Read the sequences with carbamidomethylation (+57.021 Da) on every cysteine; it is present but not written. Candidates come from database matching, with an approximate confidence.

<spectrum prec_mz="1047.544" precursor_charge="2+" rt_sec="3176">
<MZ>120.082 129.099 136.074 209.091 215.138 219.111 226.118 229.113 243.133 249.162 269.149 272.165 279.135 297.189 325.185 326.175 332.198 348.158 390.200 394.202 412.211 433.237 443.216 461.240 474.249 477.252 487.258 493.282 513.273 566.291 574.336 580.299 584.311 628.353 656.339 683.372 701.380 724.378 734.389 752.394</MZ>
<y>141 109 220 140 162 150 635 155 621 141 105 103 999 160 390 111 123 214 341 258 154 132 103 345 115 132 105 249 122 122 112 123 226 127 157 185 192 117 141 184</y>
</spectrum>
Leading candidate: SLNPAVYRNVEYEIWLK - toss-up
Observed mass: 2093.073 Da
Fragment assignments:
ion	m/z
Imm-Y	136.074
b4-H2O	394.202
b4	412.211

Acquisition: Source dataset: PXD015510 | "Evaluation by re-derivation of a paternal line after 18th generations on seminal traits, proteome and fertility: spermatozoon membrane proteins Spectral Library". Sample source (organism): Oryctolagus cuniculus cuniculus. Experimental condition: strain: paternal line R; material: spermatozoa. Protease: trypsin. Instrument for these spectra: TripleTOF 5600.